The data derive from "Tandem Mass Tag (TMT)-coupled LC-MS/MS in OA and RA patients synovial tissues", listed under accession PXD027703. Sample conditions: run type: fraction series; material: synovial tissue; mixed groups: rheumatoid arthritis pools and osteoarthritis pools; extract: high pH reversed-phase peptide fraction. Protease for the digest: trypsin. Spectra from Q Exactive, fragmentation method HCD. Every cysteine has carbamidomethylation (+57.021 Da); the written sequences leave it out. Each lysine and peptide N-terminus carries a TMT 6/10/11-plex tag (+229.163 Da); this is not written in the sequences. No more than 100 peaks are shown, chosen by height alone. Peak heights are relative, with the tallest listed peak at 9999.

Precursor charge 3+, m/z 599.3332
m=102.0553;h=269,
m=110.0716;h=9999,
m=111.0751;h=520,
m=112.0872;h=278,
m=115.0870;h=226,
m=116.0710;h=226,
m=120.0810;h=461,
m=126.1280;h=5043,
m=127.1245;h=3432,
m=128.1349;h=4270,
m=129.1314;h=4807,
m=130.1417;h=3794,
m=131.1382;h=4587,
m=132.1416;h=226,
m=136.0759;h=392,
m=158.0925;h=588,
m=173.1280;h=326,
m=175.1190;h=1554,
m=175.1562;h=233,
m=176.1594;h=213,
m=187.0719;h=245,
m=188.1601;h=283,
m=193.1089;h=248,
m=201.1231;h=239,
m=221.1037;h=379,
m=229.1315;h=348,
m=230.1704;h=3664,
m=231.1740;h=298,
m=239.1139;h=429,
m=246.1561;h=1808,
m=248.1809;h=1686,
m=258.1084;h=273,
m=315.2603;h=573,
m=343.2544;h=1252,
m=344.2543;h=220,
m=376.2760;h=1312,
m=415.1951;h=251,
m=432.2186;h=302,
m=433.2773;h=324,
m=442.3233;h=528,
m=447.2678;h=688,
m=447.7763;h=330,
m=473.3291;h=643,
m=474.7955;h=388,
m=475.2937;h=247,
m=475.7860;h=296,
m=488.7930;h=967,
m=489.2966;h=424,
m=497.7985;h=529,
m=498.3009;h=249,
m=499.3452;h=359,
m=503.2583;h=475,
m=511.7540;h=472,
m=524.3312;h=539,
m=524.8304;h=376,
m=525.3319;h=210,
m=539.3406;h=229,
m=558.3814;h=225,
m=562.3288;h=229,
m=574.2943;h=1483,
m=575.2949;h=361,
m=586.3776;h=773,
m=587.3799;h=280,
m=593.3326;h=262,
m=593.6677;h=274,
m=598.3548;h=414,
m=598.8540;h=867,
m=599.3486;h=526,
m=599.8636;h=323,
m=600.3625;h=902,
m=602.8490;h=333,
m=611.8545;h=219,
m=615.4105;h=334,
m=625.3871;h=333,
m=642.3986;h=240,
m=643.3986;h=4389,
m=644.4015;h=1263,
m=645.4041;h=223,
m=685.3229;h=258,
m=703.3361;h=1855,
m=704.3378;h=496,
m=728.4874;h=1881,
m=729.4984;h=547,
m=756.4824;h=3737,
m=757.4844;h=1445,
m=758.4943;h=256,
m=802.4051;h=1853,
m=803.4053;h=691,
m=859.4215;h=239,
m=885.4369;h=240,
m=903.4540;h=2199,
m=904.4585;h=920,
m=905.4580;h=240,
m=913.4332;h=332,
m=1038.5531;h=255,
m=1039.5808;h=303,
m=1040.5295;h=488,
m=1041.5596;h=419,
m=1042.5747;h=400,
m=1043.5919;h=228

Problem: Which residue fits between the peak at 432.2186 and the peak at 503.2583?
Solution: The gap amounts to 71.0397; the matching residue is alanine (A) at residue mass 71.0371.

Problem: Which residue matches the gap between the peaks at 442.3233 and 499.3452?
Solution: The difference is 57.0219, which corresponds to glycine (G), residue mass 57.0215.

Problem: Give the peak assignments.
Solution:
ion	m/z
y1	175.1190
y2	246.1561
y4	432.2186
y5	503.2583
y6	574.2943
y7	703.3361
y8	802.4051
y9	903.4540
b1	343.2544
b2	442.3233
b3	499.3452
b4	586.3776
b5	643.3986
b6	756.4824
b8++	497.7985
b10++	611.8545
y1-NH3	158.0925
y2-NH3	229.1315
y4-NH3	415.1951
y7-H2O	685.3229
y9-H2O	885.4369
y10-H2O++	511.7540
b5-H2O	625.3871
b8-H2O++	488.7930
b10-H2O++	602.8490
a1	315.2603
a4	558.3814
a6	728.4874
p-H2O+++	593.3326
int TV-CO	173.1280
int GE	187.0719
int TV	201.1231
int HT-H2O	221.1037
int HT	239.1139
int AGE	258.1084
immonium E	102.0553
immonium H	110.0716
immonium R-NH3	112.0872
cleaved tag	230.1704
reporter ion	126.1280
reporter ion	127.1245
reporter ion	128.1349
reporter ion	129.1314
reporter ion	130.1417
reporter ion	131.1382
immonium H isotope	111.0751
reporter ion isotope	132.1416
cleaved tag isotope	231.1740
b1 isotope	344.2543
b8-H2O++ isotope	489.2966
b8++ isotope	498.3009
y6 isotope	575.2949
b4 isotope	587.3799
p-H2O+++ isotope	593.6677
b5 isotope	644.4015
b5 2nd isotope	645.4041
y7 isotope	704.3378
b6 isotope	757.4844
b6 2nd isotope	758.4943
y8 isotope	803.4053
y9 isotope	904.4585
y9 2nd isotope	905.4580

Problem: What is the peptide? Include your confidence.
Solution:
- LVGSGLHTVEAAGEAR	0.99

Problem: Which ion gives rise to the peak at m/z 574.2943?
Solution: Assignment for m/z 574.2943: y6, i.e. the last 6 residues (AAGEAR), charge 1+.